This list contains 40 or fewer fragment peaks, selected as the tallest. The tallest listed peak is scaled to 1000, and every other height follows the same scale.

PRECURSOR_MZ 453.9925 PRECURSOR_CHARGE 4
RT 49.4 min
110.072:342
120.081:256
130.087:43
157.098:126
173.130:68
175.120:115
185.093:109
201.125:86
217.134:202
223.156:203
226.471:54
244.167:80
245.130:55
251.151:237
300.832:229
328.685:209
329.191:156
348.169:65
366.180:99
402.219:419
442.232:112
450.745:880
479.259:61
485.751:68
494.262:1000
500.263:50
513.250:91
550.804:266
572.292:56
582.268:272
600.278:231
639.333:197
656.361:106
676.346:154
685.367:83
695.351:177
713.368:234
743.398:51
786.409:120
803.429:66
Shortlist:
- HIDFSLISPFGGGRPGR | 99%
Elemental formula: C82H125N25O22; Monoisotopic mass: 1811.9431 Da; Precursor mass error: -1.2 ppm; Explained intensity: 93%; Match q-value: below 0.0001
Annotated peaks:
110.072:342 imm. H
120.081:256 imm. F
130.087:43 ?
157.098:126 int SP-CO
173.130:68 int SL-CO
175.120:115 y1+
185.093:109 int SP
201.125:86 int SL
217.134:202 int PF-CO
223.156:203 a2+
226.471:54 ?
244.167:80 ?
245.130:55 int PF
251.151:237 b2+
300.832:229 y9+++
328.685:209 y7++
329.191:156 y3+
348.169:65 b3-H2O+
366.180:99 b3+
402.219:419 y8++
442.232:112 y9-NH3++
450.745:880 y9++
479.259:61 ?
485.751:68 y10-NH3++
494.262:1000 y10++
500.263:50 ?
513.250:91 b4+
550.804:266 y11++
572.292:56 int PFGGGR
582.268:272 b5-H2O+
600.278:231 b5+
639.333:197 y7-NH3+
656.361:106 y7+
676.346:154 ?
685.367:83 a6+
695.351:177 b6-H2O+
713.368:234 b6+
743.398:51 ?
786.409:120 y8-NH3+
803.429:66 y8+

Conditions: Protease for the digest: trypsin. The experiment used HCD for fragmentation.